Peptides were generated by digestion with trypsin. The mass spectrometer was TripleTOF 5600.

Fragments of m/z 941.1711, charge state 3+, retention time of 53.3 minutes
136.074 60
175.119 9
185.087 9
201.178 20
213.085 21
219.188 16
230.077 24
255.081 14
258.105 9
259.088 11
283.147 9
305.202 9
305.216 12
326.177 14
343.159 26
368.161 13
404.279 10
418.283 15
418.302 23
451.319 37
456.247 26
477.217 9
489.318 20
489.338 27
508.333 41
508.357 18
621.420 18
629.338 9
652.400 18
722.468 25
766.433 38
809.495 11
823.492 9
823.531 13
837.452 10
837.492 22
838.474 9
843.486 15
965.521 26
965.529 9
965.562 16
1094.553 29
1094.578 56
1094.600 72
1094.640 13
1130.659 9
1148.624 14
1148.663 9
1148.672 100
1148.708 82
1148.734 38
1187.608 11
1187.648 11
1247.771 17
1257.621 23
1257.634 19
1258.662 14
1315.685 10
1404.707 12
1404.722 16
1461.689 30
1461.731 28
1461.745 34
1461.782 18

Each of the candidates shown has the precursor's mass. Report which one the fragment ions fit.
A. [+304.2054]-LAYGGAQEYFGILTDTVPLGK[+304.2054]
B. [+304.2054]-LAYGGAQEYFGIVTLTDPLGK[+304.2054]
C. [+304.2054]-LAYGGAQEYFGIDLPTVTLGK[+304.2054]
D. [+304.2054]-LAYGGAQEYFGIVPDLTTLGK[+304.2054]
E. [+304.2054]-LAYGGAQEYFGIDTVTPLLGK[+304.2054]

Pick D, [+304.2054]-LAYGGAQEYFGIVPDLTTLGK[+304.2054]. Counting the matched b and y ions gives 14 for A, 15 for B, 15 for C, 17 for D and 14 for E.

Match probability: 99%
Peaks accounted for: 451.319 y1 | 508.333 y2 | 621.420 y3 | 722.468 y4 | 823.531 y5 | 1148.672 y8 | 1247.771 y9 | 418.302 b1 | 489.338 b2 | 652.400 b3 | 766.433 b5 | 837.492 b6 | 965.529 b7 | 1094.578 b8 | 1257.634 b9 | 1404.707 b10 | 1461.731 b11 | 1130.659 y8-H2O | 368.161 int YFG | 136.074 Imm-Y